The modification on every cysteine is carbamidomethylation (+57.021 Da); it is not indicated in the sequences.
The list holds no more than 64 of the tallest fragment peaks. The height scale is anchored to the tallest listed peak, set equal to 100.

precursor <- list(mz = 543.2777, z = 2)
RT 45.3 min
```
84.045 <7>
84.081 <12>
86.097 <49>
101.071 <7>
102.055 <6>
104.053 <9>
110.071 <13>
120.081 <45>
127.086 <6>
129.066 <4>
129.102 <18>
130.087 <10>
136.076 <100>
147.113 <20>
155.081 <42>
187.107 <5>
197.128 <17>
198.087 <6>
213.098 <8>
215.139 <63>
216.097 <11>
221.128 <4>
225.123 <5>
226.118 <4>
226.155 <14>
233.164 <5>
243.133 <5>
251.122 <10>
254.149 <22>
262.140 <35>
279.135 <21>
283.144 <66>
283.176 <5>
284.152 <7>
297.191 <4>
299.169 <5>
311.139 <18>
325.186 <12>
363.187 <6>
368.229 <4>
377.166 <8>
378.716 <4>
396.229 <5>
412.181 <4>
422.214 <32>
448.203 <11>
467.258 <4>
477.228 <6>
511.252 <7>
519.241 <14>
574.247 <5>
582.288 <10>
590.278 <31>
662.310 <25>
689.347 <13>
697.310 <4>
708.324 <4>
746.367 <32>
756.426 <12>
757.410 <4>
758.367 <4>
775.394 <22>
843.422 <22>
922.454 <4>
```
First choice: ELPGVAAADDK (very high)
Theoretical neutral mass: 1084.5401 Da | Matched intensity: 44% | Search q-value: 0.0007 | Measured neutral mass: 1084.541 Da
Matched peaks: 215.139 -> a2; 86.097 -> imm. L/I; 262.140 -> y2; 746.367 -> y8; 422.214 -> y9(2+); 590.278 -> y6; 843.422 -> y9; 254.149 -> int PGV; 147.113 -> y1; 129.102 -> y1-18; 519.241 -> y5; 689.347 -> y7; 325.186 -> int PGVA; 84.081 -> imm. K-17; 448.203 -> y4; 130.087 -> y1-17; 377.166 -> y3; 84.045 -> imm. E-18; 102.055 -> a1; 243.133 -> b2; 299.169 -> int GVAA; 396.229 -> int PGVAA; 225.123 -> b2-18; 467.258 -> int PGVAAA

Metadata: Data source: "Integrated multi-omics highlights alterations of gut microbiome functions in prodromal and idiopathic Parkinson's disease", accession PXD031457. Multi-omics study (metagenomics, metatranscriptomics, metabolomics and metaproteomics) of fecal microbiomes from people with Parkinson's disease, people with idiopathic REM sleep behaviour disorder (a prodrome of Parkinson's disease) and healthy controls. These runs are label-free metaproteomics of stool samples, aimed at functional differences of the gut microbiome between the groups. The sample: organism: human gut metagenome; material: feces. Digested with trypsin. The mass spectrometer used for acquisition was Q Exactive HF.